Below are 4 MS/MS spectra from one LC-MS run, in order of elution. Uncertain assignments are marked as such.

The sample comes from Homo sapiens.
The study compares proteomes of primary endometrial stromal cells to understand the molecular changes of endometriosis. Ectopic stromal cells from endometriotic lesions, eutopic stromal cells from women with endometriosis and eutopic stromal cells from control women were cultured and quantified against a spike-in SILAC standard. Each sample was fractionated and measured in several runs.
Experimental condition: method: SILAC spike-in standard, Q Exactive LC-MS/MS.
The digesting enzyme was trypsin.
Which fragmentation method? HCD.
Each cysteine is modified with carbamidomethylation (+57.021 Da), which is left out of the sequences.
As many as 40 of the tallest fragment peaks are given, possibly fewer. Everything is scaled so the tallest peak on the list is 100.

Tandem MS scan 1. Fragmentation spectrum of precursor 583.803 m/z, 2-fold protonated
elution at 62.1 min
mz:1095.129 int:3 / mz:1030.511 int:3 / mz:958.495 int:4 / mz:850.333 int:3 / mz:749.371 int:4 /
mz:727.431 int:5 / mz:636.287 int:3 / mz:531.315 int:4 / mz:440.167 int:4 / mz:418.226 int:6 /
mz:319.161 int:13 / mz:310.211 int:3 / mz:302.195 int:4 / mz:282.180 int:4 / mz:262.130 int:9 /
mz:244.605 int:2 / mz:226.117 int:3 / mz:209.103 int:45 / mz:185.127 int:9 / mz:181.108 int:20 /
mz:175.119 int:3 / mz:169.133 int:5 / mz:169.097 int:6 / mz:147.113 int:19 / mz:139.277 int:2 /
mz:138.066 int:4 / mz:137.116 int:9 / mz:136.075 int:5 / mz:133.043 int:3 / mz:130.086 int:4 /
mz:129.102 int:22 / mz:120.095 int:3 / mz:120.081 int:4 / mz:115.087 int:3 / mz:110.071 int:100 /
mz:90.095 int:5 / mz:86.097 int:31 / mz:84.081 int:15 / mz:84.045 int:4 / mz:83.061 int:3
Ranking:
1. HAACPVLVGN[Deamidated]K: very strong, 99%
Peak identities:
84.08 imm. K-NH3
86.10 imm. L/I
110.07 imm. H
129.10 y1-H2O
130.09 y1-NH3
133.04 imm. C(cam)
147.11 y1
181.11 a2
209.10 b2
262.13 b3-H2O
310.21 PVL internal
319.16 y3
418.23 y4
440.17 b4
531.32 y5
636.29 b6
727.43 y7
749.37 b7
958.50 y9

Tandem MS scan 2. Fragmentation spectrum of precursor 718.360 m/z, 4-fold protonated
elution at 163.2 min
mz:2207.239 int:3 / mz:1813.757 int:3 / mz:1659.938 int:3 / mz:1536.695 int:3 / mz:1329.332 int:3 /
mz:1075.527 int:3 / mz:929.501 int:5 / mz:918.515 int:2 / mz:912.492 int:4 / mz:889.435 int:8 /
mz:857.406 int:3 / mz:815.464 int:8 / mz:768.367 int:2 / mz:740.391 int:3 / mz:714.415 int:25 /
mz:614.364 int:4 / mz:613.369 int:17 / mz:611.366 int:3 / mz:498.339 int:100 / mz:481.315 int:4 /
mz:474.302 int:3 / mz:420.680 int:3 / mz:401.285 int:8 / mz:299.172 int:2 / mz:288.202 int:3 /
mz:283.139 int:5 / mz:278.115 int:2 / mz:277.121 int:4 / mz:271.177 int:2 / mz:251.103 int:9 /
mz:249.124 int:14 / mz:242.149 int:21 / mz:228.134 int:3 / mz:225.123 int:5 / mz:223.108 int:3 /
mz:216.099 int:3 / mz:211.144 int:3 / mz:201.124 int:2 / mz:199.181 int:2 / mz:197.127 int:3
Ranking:
1. IQGSEHLYNDHGVIVDYNTTDPLIR via the M+1 peak: strong, 90%
Peak identities:
211.14 PL internal
216.10 NT internal
225.12 b2-NH3
242.15 b2
271.18 a3
278.12 YN internal
288.20 y2
299.17 b3
401.29 y3
481.32 y4-NH3
498.34 y4
613.37 y5
714.42 y6
815.46 y7
889.44 b16^2+
912.49 y8-NH3
929.50 y8
1075.53 y9-NH3

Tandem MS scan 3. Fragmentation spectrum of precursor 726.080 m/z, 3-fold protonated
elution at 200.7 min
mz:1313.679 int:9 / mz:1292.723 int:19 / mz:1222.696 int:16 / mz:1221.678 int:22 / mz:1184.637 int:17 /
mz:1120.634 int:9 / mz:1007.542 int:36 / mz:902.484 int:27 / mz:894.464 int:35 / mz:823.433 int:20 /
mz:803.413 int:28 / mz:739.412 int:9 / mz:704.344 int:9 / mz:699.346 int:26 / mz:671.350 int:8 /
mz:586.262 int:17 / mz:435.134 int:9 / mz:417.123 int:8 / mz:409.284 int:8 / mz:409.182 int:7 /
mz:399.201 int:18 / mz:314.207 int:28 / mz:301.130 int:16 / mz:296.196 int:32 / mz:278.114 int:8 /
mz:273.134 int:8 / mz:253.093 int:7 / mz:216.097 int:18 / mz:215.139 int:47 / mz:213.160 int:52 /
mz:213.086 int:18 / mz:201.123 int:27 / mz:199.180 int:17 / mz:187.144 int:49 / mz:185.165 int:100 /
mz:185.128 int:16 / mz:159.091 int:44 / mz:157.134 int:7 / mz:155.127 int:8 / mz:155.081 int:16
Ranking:
1. LVTLISQ[Deamidated]QATLLASNEAFKK: weak, 50%
2. LVTLISQQ[Deamidated]ATLLASNEAFKK: very weak, 30%
3. LVTLISQQATLLASNEAFKK via the M+1 peak: very weak, 10%
Peak identities, assuming the first:
157.13 LA-CO internal
185.13 LA internal
185.17 a2
187.14 TL-CO internal
201.12 VT internal
213.16 b2
215.14 TL internal
296.20 b3-H2O
314.21 b3
409.28 b4-H2O
739.41 b7-NH3
823.43 y7
894.46 y8
1007.54 y9
1120.63 y10
1221.68 y11
1292.72 y12

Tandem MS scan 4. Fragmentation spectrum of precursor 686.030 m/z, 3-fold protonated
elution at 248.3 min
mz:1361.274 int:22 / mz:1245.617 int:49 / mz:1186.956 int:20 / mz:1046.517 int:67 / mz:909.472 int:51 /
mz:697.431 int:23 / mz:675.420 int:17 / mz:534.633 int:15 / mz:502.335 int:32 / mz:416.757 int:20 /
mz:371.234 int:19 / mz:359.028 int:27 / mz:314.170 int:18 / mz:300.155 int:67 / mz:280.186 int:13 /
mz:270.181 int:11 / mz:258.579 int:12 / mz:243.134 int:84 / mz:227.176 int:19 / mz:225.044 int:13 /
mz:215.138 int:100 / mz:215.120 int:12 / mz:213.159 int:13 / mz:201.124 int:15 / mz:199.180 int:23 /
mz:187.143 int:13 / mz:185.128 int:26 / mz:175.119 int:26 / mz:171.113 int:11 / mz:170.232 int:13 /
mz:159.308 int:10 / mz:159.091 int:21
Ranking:
1. LEGVLAEVAQHYQ[Deamidated]DTLIR: strong, 90%
Peak identities:
171.11 VA internal
175.12 y1
185.13 LA internal
199.18 LI-CO internal
213.16 VL internal
215.14 a2
227.18 LI internal
243.13 b2
270.18 GVL internal
300.16 b3
314.17 LAE internal
502.34 y4
909.47 y7
1046.52 y8
1245.62 y10